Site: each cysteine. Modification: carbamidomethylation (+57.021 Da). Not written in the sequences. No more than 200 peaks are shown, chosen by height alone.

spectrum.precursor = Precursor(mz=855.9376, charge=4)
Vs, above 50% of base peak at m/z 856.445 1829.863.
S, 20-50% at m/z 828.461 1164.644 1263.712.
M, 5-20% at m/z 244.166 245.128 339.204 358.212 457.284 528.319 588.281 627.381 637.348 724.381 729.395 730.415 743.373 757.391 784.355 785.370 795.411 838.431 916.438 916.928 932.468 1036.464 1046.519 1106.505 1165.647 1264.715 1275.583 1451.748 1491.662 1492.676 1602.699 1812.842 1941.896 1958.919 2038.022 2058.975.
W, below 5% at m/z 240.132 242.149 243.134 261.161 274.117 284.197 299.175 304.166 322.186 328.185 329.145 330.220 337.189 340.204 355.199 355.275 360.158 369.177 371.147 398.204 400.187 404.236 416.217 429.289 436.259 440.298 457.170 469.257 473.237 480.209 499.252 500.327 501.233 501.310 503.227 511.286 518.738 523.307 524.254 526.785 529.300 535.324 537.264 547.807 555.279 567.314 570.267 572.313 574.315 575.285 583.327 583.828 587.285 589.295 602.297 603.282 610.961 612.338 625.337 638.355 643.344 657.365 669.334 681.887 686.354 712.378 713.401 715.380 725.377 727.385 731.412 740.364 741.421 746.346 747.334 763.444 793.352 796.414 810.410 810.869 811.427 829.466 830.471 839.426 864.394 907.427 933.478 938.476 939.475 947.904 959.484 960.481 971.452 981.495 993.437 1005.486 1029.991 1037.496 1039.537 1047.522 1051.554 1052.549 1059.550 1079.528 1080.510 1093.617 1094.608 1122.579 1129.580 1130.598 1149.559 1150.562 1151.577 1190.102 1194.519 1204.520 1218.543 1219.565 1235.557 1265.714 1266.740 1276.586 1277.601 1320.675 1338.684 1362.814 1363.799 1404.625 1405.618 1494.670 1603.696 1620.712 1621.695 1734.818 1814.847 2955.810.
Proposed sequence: LITTYHVPPAAVVVEPIQ[Deamidated]SEGGDNHASPAFFR
Match confidence: 0.95
Also possible: nothing close
Modifications: deamidation on Q18
Elemental formula: C156H234N40O47
Calculated mass: 3419.7150 Da
Protein: 4-aminobutyrate aminotransferase (SMACR_01953, A0A8S8ZN27)
Location: 295-326
Measured neutral mass: 3419.721 Da
Fragment assignments:
internal AAV: 242.149
y2: 322.186
internal VVE: 328.185
internal PPAA: 337.189
internal PAAV: 339.204
internal PAAV iso1: 340.204
y7++: 398.204
internal PPAAV: 436.259
y3: 469.257
internal TTYH: 503.227
internal PPAAVV: 535.324
b5-H2O: 574.315
y17+++: 610.961
y5: 637.348
y5 iso1: 638.355
b13++: 681.887
y6: 724.381
b6: 729.395
y14++: 746.346
y7: 795.411
y7 iso1: 796.414
y15++: 810.869
b7: 828.461
b7 iso1: 829.466
b7 iso2: 830.471
y17-NH3++: 907.427
y8: 932.468
y8 iso1: 933.478
y18-H2O++: 971.452
y19++: 1029.991
y9: 1046.519
y9 iso1: 1047.522
y20++: 1079.528
b10: 1093.617
b22++: 1130.598
b11: 1164.644
b11 iso1: 1165.647
y11: 1218.543
b12: 1263.712
b12 iso1: 1264.715
b12 iso2: 1265.714
y12: 1275.583
y12 iso1: 1276.586
y13: 1404.625
y14: 1491.662
y15-H2O: 1602.699
y15-H2O iso1: 1603.696
y15: 1620.712
y17-H2O: 1812.842
y18-H2O: 1941.896
y19: 2058.975

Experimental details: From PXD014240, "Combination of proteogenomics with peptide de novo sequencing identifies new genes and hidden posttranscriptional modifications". The sample under study is from Sordaria macrospora. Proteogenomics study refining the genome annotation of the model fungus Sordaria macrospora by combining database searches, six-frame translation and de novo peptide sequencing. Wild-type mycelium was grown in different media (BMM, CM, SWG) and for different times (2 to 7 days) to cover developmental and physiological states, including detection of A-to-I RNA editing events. Sample conditions: strain: R19027 (wild type); genotype: wild type; genome: PRJNA391581; material: mycelium; time: 7 days; medium: BMM liquid medium; method: trypsin digestion, pH 8. Cleaved with trypsin.